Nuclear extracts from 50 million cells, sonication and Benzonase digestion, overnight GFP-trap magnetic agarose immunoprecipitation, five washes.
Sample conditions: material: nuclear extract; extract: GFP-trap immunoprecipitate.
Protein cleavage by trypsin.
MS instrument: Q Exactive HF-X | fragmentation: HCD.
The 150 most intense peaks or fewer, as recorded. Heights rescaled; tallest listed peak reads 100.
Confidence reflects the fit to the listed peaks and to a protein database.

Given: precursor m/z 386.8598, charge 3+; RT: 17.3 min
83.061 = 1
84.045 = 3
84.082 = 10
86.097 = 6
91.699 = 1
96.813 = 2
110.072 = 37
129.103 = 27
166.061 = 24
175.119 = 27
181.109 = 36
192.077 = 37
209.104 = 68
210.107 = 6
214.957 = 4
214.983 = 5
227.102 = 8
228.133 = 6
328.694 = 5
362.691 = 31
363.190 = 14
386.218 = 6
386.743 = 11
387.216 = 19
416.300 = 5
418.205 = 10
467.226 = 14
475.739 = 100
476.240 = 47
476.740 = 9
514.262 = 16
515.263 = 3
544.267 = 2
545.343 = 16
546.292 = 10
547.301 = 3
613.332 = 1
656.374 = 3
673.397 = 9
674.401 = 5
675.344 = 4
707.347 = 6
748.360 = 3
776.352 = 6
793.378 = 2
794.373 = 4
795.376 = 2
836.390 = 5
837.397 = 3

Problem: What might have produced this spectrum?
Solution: {"AHPETRYER": "99%"}

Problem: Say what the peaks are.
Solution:
m/z 175.119: y1
m/z 467.226: y3
m/z 362.691: y5++
m/z 475.739: y7++
m/z 544.267: y8++
m/z 209.104: b2
m/z 707.347: y5-NH3
m/z 836.390: y6-NH3
m/z 418.205: y6-H2O++
m/z 181.109: a2
m/z 227.102: PE internal
m/z 84.045: imm(E-H2O)
m/z 110.072: imm(H)
m/z 210.107: b2 isotope
m/z 363.190: y5++ isotope
m/z 476.240: y7++ isotope
m/z 476.740: y7++ 2nd isotope
m/z 837.397: y6-NH3 isotope

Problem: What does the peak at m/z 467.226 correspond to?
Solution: What appears at m/z 467.226 is y3, namely the last 3 residues (YER), charge 1+.

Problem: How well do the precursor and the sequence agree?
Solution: Computed m/z 386.8599, giving -0.2 ppm error.